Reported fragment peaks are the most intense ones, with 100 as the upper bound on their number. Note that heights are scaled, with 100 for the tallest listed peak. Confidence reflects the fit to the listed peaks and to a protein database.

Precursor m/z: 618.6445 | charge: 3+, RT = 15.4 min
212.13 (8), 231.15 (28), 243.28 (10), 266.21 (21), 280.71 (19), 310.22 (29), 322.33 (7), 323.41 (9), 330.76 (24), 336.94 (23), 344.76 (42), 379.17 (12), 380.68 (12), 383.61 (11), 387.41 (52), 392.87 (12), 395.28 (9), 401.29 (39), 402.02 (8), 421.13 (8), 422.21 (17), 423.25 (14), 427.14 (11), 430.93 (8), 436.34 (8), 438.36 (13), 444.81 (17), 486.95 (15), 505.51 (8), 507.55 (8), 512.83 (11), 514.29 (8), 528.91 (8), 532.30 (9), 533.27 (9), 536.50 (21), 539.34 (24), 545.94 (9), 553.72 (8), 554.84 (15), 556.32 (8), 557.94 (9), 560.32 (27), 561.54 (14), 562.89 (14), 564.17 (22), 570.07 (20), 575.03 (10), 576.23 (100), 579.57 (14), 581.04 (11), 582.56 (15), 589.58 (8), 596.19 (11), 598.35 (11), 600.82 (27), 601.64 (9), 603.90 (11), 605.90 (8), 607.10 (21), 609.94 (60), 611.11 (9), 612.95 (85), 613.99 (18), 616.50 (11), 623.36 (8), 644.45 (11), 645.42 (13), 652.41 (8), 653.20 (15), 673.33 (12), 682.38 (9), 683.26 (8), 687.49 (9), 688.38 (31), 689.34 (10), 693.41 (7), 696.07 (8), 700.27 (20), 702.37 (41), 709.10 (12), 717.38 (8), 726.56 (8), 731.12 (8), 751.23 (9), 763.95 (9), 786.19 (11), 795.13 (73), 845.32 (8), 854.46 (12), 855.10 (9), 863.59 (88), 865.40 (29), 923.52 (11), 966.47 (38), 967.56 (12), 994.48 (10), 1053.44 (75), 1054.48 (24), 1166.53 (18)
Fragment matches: 310.22 is y2 +YK; 438.36 is y3 +Q; 539.34 is y4 +T; 702.37 is y5 +Y; 865.40 is y6 +Y; 966.47 is y7 +T; 1053.44 is y8 +S; 1166.53 is y9 +L; 652.41 is y10^2+ +H; 795.13 is y13^2+ +GVE; 863.59 is y14^2+ +H; 576.23 is y14^3+; 266.21 is b2 +KH; 422.21 is b4 +GV; 688.38 is b6 +EH; 344.76 is b6^2+; 401.29 is b7^2+ +L; 444.81 is b8^2+ +S; 709.10 is b12^2+; 533.27 is b5-H2O; 854.46 is b14^2+ or y14-H2O^2+; 612.95 is precursor-H2O^3+; 689.34 is b6 iso1; 967.56 is y7 iso1; 1054.48 is y8 iso1
Candidate peptides:
- KHGVEHLSTYYTQYK, 99%
Modifications: none; Share of listed intensity explained: 47%; Protein's organism: Caenorhabditis elegans; Order not fixed by the main ion series: G3-V4, Y14-K15

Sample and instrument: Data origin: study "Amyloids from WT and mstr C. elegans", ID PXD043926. This one is from Caenorhabditis elegans. The study profiles the amyloid proteome of Caenorhabditis elegans, comparing wild-type (N2) worms with an mstr strain. Amyloids were enriched from young adult worms and analysed by bottom-up proteomics. Sample conditions: strain: N2; genotype: wild type; material: whole worms; time: young adult; extract: amyloid enrichment (water-recovered, NaCl-precipitated insoluble fraction). Digest: trypsin. Note that the data were acquired on Orbitrap Fusion Lumos with HCD fragmentation. MS2 resolution: low (0.5 m/z tolerance).